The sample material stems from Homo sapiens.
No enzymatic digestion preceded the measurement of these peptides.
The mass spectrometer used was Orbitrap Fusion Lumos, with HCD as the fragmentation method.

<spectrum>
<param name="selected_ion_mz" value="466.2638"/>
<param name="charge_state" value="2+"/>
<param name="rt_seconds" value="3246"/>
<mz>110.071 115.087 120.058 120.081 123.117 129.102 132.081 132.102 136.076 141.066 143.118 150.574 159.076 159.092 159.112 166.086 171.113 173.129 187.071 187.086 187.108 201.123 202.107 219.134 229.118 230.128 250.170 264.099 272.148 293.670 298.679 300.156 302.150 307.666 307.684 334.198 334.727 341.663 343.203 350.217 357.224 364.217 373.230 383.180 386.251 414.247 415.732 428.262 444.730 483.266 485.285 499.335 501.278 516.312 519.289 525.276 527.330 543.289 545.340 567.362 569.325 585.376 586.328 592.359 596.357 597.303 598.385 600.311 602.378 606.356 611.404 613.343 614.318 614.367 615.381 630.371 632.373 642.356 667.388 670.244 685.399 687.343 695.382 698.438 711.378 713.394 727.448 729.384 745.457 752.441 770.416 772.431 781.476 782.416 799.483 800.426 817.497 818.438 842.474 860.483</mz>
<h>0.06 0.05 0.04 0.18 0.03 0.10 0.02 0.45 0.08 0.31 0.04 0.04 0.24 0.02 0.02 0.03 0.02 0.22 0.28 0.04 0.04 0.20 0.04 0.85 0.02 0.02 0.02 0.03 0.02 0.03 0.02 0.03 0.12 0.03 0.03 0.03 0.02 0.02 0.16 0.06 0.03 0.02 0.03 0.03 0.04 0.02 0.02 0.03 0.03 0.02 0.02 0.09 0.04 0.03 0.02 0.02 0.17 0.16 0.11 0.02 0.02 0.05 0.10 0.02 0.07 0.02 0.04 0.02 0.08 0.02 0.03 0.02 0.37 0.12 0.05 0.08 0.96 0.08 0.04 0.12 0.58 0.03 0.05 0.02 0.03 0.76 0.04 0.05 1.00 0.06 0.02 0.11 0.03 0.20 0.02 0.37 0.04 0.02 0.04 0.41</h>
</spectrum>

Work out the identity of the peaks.
132.102 -> y1; 143.118 -> internal AV-CO; 159.076 -> a2; 159.112 -> internal VS-CO; 171.113 -> internal AV; 187.071 -> b2; 187.108 -> internal VS; 201.123 -> y2-H2O; 219.134 -> y2; 229.118 -> internal DL; 272.148 -> b5^2+; 300.156 -> b3; 307.666 -> b6^2+; 307.684 -> y6-H2O^2+; 357.224 -> internal LSR; 373.230 -> y7^2+; 414.247 -> internal SRAV; 428.262 -> internal LSRA; 525.276 -> b5-H2O; 527.330 -> y5-H2O; 543.289 -> b5; 545.340 -> y5; 597.303 -> b6-NH3; 614.367 -> y6-H2O; 632.373 -> y6; 685.399 -> a7; 695.382 -> b7-H2O; 713.394 -> b7; 727.448 -> y7-H2O; 745.457 -> y7; 772.431 -> a8; 782.416 -> b8-H2O; 800.426 -> b8; 842.474 -> y8-H2O; 860.483 -> y8

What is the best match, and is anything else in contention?
ADLSRAVSL
Confidence: 99%

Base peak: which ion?
m/z 745.457 represents y7, namely the last 7 residues (LSRAVSL), charge 1+.